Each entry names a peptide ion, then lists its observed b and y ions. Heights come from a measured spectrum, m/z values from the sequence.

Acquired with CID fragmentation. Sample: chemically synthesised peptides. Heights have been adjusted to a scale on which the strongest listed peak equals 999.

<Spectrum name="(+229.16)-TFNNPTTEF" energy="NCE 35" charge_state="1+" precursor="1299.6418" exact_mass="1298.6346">
<mz_array>478.286 592.329 594.277 706.372 708.320 803.425 904.473 969.431 1005.520 1134.563</mz_array>
<intensity_array>60 150 30 649 10 70 200 20 290 999</intensity_array>
<ann>"b2" "b3" "y5" "b4" "y6" "b5" "b6" "y8" "b7" "b8"</ann>
</Spectrum>

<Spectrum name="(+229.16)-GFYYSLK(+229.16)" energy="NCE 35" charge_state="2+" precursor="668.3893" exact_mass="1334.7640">
<mz_array>287.192 376.276 434.260 489.360 576.392 597.323 739.455 760.387 847.419 902.518 960.503 1049.587</mz_array>
<intensity_array>350 809 709 360 909 819 949 669 529 999 380 250</intensity_array>
<ann>"b1" "y1" "b2" "y2" "y3" "b3" "y4" "b4" "b5" "y5" "b6" "y6"</ann>
</Spectrum>

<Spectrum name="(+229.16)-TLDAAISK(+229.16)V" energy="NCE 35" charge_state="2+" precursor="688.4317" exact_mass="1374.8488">
<mz_array>331.218 444.302 475.344 559.329 562.376 630.366 675.460 701.403 746.497 814.487 817.534 901.519 932.561 1045.646</mz_array>
<intensity_array>100 100 80 999 310 699 170 220 190 220 909 70 210 160</intensity_array>
<ann>"b1" "b2" "y2" "b3" "y3" "b4" "y4" "b5" "y5" "b6" "y6" "b7" "y7" "y8"</ann>
</Spectrum>

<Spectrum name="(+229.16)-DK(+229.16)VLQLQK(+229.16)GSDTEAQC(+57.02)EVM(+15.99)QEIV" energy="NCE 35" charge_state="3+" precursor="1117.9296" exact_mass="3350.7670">
<mz_array>345.197 642.408 702.455 801.523 821.037 849.548 893.064 914.608 950.577 1001.101 1023.449 1042.666 1065.622 1101.141 1155.750 1165.170 1222.544 1245.185 1309.707 1359.241 1432.759 1452.635 1496.788 1504.296 1561.309</mz_array>
<intensity_array>37 37 37 37 296 37 74 74 777 111 37 185 555 148 37 481 37 148 666 999 185 37 74 111 74</intensity_array>
<ann>"b1" "b7^2" "b2" "b3" "b8^2" "b9^2" "b10^2" "b4" "b11^2" "b12^2" "y8" "b5" "b13^2" "b14^2" "b6" "b15^2" "y10" "b16^2" "b17^2" "b18^2" "b19^2" "y12" "b20^2" "y22^2" "b21^2"</ann>
</Spectrum>

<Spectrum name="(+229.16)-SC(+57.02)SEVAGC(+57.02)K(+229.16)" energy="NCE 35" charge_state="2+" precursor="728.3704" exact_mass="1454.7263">
<mz_array>317.202 376.276 446.742 477.233 490.258 536.306 564.265 570.273 593.328 664.365 693.307 763.433 792.376 863.413 892.476 920.435 979.508 1080.465 1139.539</mz_array>
<intensity_array>90 230 10 110 40 260 130 40 769 999 909 519 559 500 160 190 270 140 220</intensity_array>
<ann>"b1" "y1" "y6^2" "b2" "y7^2" "y2" "b3" "y8^2" "y3" "y4" "b4" "y5" "b5" "b6" "y6" "b7" "y7" "b8" "y8"</ann>
</Spectrum>